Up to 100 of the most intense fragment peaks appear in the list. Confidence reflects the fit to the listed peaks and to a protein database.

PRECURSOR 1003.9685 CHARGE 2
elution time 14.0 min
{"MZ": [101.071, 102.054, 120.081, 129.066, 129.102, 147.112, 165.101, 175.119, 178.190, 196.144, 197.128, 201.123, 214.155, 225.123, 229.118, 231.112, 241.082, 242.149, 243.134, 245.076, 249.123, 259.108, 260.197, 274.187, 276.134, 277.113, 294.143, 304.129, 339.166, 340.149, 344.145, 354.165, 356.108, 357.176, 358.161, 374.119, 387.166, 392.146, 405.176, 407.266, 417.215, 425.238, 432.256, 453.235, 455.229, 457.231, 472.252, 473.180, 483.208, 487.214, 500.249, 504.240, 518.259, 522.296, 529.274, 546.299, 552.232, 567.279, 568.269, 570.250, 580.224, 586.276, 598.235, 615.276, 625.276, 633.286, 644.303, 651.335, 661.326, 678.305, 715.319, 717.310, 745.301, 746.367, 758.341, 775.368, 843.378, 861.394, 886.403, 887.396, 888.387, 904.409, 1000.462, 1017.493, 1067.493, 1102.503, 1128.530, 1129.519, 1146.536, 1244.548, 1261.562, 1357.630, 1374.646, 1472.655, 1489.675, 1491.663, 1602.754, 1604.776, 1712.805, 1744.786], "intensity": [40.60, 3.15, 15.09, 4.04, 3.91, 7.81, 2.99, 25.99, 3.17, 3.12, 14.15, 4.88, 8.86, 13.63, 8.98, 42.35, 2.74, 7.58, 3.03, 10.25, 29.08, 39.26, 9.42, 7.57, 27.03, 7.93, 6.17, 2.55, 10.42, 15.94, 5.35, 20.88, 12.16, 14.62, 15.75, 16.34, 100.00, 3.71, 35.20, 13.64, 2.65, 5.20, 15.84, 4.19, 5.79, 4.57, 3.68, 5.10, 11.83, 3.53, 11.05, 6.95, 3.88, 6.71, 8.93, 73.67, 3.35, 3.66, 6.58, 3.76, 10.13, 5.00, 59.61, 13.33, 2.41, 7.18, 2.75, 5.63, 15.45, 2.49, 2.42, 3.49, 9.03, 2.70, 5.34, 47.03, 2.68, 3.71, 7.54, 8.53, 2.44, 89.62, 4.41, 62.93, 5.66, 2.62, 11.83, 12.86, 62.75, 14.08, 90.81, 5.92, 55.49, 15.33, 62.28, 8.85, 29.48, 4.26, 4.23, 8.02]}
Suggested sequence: EFQLDLDEIENDNGTVR
Confidence: very strong, 99%
PTMs: none; Elemental formula: C84H131N23O34; Theoretical neutral mass: 2005.9229 Da; Error: -0.2 ppm; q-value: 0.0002; Neutral mass: 2005.922 Da
Fragment assignments:
* 101.07 = imm(Q)
* 102.05 = a1
* 120.08 = imm(F)
* 175.12 = y1
* 201.12 = internal TV
* 214.16 = internal QL-CO
* 225.12 = internal EI-H2O
* 229.12 = internal LD
* 242.15 = internal QL
* 243.13 = internal EI
* 245.08 = internal DE
* 249.12 = a2
* 259.11 = b2-H2O
* 274.19 = y2
* 276.13 = internal FQ
* 340.15 = internal LDE-H2O
* 344.15 = internal DLD
* 357.18 = internal QLD
* 358.16 = internal LDE
* 387.17 = b3-H2O
* 405.18 = b3
* 432.26 = y4
* 457.23 = internal LDLD
* 500.25 = b4-H2O
* 504.24 = internal FQLD
* 518.26 = b4
* 529.27 = y5-NH3
* 546.30 = y5
* 615.28 = b5-H2O
* 633.29 = b5
* 644.30 = y6-NH3
* 661.33 = y6
* 746.37 = b6
* 758.34 = y7-NH3
* 775.37 = y7
* 861.39 = b7
* 886.40 = y8-H2O
* 904.41 = y8
* 1000.46 = y9-NH3
* 1017.49 = y9
* 1128.53 = y10-H2O
* 1129.52 = y10-NH3
* 1146.54 = y10
* 1261.56 = y11
* 1357.63 = y12-NH3
* 1374.65 = y12
* 1472.66 = y13-NH3
* 1489.68 = y13
* 1602.75 = y14
* 1712.81 = y15-H2O

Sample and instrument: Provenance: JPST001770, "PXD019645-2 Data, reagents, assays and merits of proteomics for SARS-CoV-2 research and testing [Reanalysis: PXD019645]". Proteolysis was carried out with trypsin. Instrument for these spectra: Orbitrap Fusion Lumos.